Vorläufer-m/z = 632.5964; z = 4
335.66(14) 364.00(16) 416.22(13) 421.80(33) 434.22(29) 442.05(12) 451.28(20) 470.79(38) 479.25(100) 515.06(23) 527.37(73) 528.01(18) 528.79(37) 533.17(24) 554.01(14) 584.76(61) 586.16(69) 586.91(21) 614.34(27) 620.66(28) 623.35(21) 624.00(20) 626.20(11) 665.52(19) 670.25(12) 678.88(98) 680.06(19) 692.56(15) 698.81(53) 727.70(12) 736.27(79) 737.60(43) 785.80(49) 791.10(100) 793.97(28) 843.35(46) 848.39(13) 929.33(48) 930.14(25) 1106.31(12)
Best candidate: [+304.2071]-EVHGN[+0.9840]DVDGMDLGK[+304.2071]K[+304.2071] - near certain, 98%
Monoisotopic mass: 2526.3570 Da | Error: -0.2 ppm | Intensity explained: 67% | Bonds covered: 11 of 14 | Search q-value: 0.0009 | From protein: Myozenin-2 (MYOZ2, Q9NPC6) | Location: 21-35 | Neutral mass: 2526.356 Da | Residues whose order the peaks leave open: G4-N5, G9-M10, G13-K14
Peak annotations: 479.25: b(6)++; 678.88: y(7)++; 736.27: y(8)++; 527.37: y(4)++; 586.16: b(8)++; 584.76: y(5)++; 698.81: y(14)+++; 785.80: y(9)++; 929.33: y(12)++; 843.35: y(10)++; 737.60: b(11)++; 470.79: y(3)++; 528.79: b(7)++; 421.80: b(5)++; 434.22: b(1); 533.17: b(2); 451.28: y(1); 335.66: b(3)++; 670.25: b(3)

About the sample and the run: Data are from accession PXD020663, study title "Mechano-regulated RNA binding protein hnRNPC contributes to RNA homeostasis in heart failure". The sample originates from Homo sapiens. enzyme=trypsin. Which instrument and fragmentation? Orbitrap Fusion Lumos and CID. Fragments were measured at unit resolution, so match them within 0.5 m/z.